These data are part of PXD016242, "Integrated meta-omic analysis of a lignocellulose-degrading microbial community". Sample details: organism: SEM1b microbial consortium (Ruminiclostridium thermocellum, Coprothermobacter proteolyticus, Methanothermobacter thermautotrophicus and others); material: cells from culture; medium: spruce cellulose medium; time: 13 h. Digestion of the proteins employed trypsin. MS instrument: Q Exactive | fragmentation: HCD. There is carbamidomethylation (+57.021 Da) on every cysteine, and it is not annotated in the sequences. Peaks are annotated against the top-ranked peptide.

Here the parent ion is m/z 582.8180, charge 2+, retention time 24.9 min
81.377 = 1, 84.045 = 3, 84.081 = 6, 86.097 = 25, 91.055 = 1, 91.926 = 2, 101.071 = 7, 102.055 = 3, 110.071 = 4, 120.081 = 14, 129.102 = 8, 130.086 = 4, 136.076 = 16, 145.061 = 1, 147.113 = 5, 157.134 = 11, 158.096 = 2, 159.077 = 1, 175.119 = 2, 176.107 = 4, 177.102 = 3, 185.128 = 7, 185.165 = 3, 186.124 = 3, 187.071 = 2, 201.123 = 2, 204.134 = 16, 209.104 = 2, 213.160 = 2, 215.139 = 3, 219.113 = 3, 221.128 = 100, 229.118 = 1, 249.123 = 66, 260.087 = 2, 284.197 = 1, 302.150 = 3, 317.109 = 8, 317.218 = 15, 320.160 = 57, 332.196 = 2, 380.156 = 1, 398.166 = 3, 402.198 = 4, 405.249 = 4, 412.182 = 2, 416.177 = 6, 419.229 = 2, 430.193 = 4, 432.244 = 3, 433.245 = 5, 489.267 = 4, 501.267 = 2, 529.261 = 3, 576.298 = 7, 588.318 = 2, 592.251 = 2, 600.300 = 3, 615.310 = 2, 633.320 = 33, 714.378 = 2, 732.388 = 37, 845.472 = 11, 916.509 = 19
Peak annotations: 221.128 is a2; 249.123 is b2; 320.160 is b3; 732.388 is y8; 633.320 is y7; 86.097 is imm L/I; 916.509 is y10; 204.134 is y2; 317.218 is y3; 120.081 is imm F; 845.472 is y9; 157.134 is int. AI-CO; 129.102 is y1-H2O; 317.109 is int. GSGD; 576.298 is y6; 185.128 is int. AI; 84.081 is imm K-NH3; 433.245 is b4; 147.113 is y1; 489.267 is y5; 405.249 is a4; 130.086 is y1-NH3; 219.113 is int. FA; 185.165 is int. IV-CO; 186.124 is y2-H2O; 302.150 is b3-H2O; 432.244 is y4; 201.123 is int. DI-CO; 213.160 is int. IV; 615.310 is y7-H2O; 332.196 is int. FAI; 714.378 is y8-H2O; 260.087 is int. SGD; 284.197 is int. AIV; 229.118 is int. DI; 145.061 is int. GS
Candidate sequences:
#1 TFAIVGSGDIGK (confidence 99%)
Modified residues: none
Elemental formula: C52H85N13O17
Calculated monoisotopic mass: 1163.6186 Da
Backbone bonds with an ion: 10 of 11
Protein match: 3-oxoacyl-[acyl-carrier-protein] reductase (3-ketoacyl-acyl carrier protein reductase) (COPRO5265_0255, B5Y776)
Location: 9-20
Neutral mass: 1163.621 Da
Order taken from the database: T1-F2